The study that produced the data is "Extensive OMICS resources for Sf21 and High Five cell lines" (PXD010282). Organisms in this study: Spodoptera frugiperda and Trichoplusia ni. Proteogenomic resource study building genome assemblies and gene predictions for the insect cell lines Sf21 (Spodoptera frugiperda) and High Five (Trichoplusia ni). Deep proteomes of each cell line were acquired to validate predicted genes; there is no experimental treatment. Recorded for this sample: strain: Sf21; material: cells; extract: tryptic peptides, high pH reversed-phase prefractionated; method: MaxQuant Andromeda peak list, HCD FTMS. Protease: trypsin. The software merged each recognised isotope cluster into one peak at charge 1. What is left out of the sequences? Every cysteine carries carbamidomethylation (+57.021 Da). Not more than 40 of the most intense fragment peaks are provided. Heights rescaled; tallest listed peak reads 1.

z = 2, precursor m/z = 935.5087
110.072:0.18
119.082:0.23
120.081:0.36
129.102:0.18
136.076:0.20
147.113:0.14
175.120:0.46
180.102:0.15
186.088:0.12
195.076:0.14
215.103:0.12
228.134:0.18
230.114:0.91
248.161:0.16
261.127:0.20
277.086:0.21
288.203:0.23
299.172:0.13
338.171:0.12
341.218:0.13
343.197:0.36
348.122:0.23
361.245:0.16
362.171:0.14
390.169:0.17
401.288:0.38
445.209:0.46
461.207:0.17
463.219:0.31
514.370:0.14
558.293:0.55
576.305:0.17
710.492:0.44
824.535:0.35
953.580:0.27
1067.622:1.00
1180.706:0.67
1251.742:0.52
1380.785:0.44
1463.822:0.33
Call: TQIM[Oxidation]EAINENPVIIIR
Chance of being right: 99%
Other candidates: n/a
PTMs: oxidation on M4; Formula: C81H140N22O26S; Theoretical neutral mass: 1869.0030 Da; Error: -0.1 ppm; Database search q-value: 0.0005; Order taken from the database: T1-Q2, P11-V12
Peak annotations: 175.120 is y1 | 288.203 is y2 | 401.288 is y3 | 514.370 is y4 | 710.492 is y6 | 824.535 is y7 | 953.580 is y8 | 1067.622 is y9 | 1180.706 is y10 | 1251.742 is y11 | 1380.785 is y12 | 230.114 is b2 | 343.197 is b3 | 1463.822 is y13-CH4SO | 228.134 is internal IN | 261.127 is internal IM[Oxidation] | 277.086 is internal M[Oxidation]E | 299.172 is internal AIN | 348.122 is internal M[Oxidation]EA | 390.169 is internal IM[Oxidation]E | 461.207 is internal IM[Oxidation]EA